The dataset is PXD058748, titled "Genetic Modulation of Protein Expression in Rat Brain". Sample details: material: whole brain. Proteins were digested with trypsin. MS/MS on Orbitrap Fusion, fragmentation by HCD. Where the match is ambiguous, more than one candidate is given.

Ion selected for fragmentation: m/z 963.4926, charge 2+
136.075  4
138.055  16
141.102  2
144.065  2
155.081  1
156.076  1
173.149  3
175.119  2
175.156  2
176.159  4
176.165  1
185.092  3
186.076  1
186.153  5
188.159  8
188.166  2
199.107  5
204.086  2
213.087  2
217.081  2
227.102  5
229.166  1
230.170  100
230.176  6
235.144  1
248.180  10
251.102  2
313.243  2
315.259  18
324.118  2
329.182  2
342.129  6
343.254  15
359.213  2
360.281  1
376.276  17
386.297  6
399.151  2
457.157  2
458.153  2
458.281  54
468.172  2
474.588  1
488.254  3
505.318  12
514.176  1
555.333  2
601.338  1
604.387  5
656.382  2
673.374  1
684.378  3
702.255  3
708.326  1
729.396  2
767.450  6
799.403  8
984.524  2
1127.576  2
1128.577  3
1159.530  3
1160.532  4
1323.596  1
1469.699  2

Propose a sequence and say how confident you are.
[TMT6plex]-IDPEDGSTDYVEK[TMT6plex]
Posterior probability: 0.99
Lower-ranked matches: nothing close

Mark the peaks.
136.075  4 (imm Y)
138.055  16 (n/a)
141.102  2 (n/a)
144.065  2 (n/a)
155.081  1 (n/a)
156.076  1 (n/a)
173.149  3 (n/a)
175.119  2 (n/a)
175.156  2 (n/a)
176.159  4 (n/a)
176.165  1 (n/a)
185.092  3 (n/a)
186.076  1 (n/a)
186.153  5 (n/a)
188.159  8 (n/a)
188.166  2 (n/a)
199.107  5 (n/a)
204.086  2 (n/a)
213.087  2 (n/a)
217.081  2 (n/a)
227.102  5 (n/a)
229.166  1 (n/a)
230.170  100 (cleaved tag)
230.176  6 (n/a)
235.144  1 (n/a)
248.180  10 (n/a)
251.102  2 (n/a)
313.243  2 (n/a)
315.259  18 (a1)
324.118  2 (internal DPE-H2O)
329.182  2 (n/a)
342.129  6 (internal DPE)
343.254  15 (b1)
359.213  2 (n/a)
360.281  1 (n/a)
376.276  17 (y1)
386.297  6 (n/a)
399.151  2 (internal PEDG)
457.157  2 (internal DPED)
458.153  2 (n/a)
458.281  54 (b2)
468.172  2 (n/a)
474.588  1 (n/a)
488.254  3 (n/a)
505.318  12 (y2)
514.176  1 (n/a)
555.333  2 (b3)
601.338  1 (n/a)
604.387  5 (y3)
656.382  2 (a4)
673.374  1 (n/a)
684.378  3 (b4)
702.255  3 (n/a)
708.326  1 (n/a)
729.396  2 (n/a)
767.450  6 (y4)
799.403  8 (b5)
984.524  2 (n/a)
1127.576  2 (y8)
1128.577  3 (n/a)
1159.530  3 (b9)
1160.532  4 (b9 isotope)
1323.596  1 (n/a)
1469.699  2 (n/a)

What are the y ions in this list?
y1, y2, y3, y4 and y8.

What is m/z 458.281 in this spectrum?
The peak at m/z 458.281 is b2: the first 2 residues (ID), charge 1+.

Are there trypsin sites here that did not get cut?
None.

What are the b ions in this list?
b1, b2, b3, b4, b5 and b9.